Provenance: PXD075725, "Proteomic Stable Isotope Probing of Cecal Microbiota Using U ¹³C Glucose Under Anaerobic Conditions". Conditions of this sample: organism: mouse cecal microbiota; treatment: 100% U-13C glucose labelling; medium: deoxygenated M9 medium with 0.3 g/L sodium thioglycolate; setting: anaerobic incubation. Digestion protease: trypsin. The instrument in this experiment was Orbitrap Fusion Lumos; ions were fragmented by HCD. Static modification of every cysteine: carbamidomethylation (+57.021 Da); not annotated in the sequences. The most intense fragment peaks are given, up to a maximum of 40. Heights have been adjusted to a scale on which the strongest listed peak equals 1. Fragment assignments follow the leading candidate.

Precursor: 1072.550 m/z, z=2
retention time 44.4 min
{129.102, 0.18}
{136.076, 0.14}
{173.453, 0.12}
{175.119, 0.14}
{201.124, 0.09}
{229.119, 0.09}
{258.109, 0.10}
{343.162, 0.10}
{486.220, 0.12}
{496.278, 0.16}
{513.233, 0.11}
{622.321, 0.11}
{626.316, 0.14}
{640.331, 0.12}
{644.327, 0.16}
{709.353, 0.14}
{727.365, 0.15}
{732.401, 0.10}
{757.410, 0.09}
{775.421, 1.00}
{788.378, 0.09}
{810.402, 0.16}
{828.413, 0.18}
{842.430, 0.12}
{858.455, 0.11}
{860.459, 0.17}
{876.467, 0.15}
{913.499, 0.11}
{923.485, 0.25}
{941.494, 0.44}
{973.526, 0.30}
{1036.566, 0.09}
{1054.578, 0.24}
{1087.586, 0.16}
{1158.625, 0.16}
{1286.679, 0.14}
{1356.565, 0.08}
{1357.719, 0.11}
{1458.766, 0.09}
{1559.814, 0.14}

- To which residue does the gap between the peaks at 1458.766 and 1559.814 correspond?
  For a gap of 101.048, the match is threonine (T), with residue mass 101.048.

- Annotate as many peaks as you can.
  175.119 is y1; 732.401 is y6; 860.459 is y7; 1087.586 is y9; 1158.625 is y10; 1286.679 is y11; 1357.719 is y12; 1458.766 is y13; 1559.814 is y14; 229.119 is b2; 486.220 is b4; 201.124 is a2

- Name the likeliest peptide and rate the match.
  LDEQVTTAQANIQTQLQSR
Probability: 99%
Lower-ranked matches: none found